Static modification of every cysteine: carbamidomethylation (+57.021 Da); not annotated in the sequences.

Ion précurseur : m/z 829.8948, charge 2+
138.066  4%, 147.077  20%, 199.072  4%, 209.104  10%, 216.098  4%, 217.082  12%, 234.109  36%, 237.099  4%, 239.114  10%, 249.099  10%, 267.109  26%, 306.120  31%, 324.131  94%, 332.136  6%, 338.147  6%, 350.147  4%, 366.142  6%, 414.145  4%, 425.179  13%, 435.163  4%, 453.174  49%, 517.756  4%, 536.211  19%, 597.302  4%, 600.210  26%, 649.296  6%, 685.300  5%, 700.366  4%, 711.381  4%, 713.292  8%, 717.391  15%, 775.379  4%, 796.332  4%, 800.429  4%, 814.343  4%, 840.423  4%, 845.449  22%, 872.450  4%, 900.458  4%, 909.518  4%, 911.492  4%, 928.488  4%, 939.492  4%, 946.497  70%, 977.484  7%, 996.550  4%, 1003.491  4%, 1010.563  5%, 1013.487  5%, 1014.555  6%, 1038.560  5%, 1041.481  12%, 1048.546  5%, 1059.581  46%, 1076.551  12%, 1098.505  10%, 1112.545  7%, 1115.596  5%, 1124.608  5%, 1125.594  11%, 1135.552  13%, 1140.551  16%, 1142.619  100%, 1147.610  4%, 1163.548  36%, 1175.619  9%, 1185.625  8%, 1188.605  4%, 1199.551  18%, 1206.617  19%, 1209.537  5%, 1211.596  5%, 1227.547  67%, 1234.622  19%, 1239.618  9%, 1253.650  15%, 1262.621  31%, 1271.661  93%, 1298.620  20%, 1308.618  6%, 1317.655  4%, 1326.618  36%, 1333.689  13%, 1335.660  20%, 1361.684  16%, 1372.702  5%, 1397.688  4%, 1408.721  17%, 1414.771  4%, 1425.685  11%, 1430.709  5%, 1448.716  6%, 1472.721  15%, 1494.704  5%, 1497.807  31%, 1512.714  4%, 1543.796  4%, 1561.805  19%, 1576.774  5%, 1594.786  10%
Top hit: DAHEM[+15.9949]ITQREVVSQ, probability 0.99
Mods: oxidation on M5; Chemical formula: C67H111N21O26S; Monoisotopic mass: 1657.7730 Da; Error: +1.2 ppm; Cleavages seen: 12 of 13; Source protein: Mitochondrial prohibitin complex protein 1 (phb-1, Q9BKU4); Protein positions: 138-151; Measured neutral mass: 1657.775 Da; Termini: one end was not made by the enzyme
Fragment ions: 147.077: y1; 209.104: internal-AH; 216.098: y2-H2O; 217.082: y2-NH3; 234.109: y2; 239.114: internal-HE-CO; 249.099: internal-HE-H2O; 267.109: internal-HE; 306.120: b3-H2O; 324.131: b3; 338.147: internal-AHE; 414.145: internal-HEM[+15.9949]; 425.179: a4; 435.163: b4-H2O; 453.174: b4; 536.211: b5-CH4SO; 600.210: b5; 649.296: b6-CH4SO; 685.300: a6; 700.366: y6-NH3; 713.292: b6; 717.391: y6; 796.332: b7-H2O; 814.343: b7; 845.449: y7; 928.488: y8-H2O; 946.497: y8; 1059.581: y9; 1098.505: b9; 1142.619: y10-CH4SO; 1163.548: b10-CH4SO; 1188.605: y10-H2O; 1199.551: a10; 1206.617: y10; 1209.537: b10-H2O; 1227.547: b10; 1262.621: b11-CH4SO; 1271.661: y11-CH4SO; 1298.620: a11; 1317.655: y11-H2O; 1326.618: b11; 1335.660: y11; 1361.684: b12-CH4SO; 1397.688: a12; 1408.721: y12-CH4SO; 1425.685: b12; 1448.716: b13-CH4SO; 1472.721: y12; 1494.704: b13-H2O; 1512.714: b13

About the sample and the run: The sample derives from Caenorhabditis elegans. The proteins were cleaved with chymotrypsin.